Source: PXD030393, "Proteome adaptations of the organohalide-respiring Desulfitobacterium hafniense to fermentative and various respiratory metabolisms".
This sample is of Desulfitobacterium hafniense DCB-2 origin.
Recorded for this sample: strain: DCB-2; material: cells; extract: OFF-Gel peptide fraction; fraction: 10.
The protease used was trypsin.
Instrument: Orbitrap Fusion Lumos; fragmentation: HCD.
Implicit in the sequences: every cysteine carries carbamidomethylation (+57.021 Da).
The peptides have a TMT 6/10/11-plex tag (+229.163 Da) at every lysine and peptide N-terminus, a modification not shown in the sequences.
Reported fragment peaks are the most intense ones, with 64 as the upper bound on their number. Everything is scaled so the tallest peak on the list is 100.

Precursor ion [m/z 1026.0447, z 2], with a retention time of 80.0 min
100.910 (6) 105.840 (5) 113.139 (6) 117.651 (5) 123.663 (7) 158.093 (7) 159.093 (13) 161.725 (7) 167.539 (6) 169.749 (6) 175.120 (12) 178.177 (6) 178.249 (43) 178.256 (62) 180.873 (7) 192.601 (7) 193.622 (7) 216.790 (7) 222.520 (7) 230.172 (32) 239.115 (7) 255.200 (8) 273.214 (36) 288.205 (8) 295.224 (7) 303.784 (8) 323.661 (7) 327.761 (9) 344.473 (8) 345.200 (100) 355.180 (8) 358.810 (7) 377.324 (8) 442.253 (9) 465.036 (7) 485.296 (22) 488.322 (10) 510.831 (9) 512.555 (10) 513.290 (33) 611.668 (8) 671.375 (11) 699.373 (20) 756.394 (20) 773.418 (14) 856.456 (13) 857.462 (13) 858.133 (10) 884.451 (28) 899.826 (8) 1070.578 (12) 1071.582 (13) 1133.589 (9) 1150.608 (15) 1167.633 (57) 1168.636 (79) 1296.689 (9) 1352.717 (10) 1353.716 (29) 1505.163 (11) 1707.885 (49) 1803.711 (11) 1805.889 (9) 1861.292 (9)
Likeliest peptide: DPAWGQPPYNAHTVLR (0.99)
PTMs: only the fixed ones
Monoisotopic mass: 2050.0587 Da
Source protein: Electron-transferring-flavoprotein dehydrogenase (Dhaf_2774, B8FX79)
Position in protein: 90-105
Taxon: Desulfitobacterium hafniense
Neutral mass: 2050.075 Da
Stretches of unproven order: P8-H12, T13-V14
Fragment annotation: b1+ 345.200; y10+ isotope 1168.636; y10+ 1167.633; b3+ 513.290; tag ion 230.172; b6+ 884.451; a3+ 485.296; b4+ 699.373; b5+ 756.394; y10-NH3+ 1150.608; imm(W) 159.093; a6+ isotope 857.462; a6+ 856.456; y9+ isotope 1071.582; y1+ 175.120; y9+ 1070.578; a4+ 671.375; y12+ 1352.717; y4+ 488.322; b2+ 442.253; int. PAW 355.180; y2+ 288.205; y1-NH3+ 158.093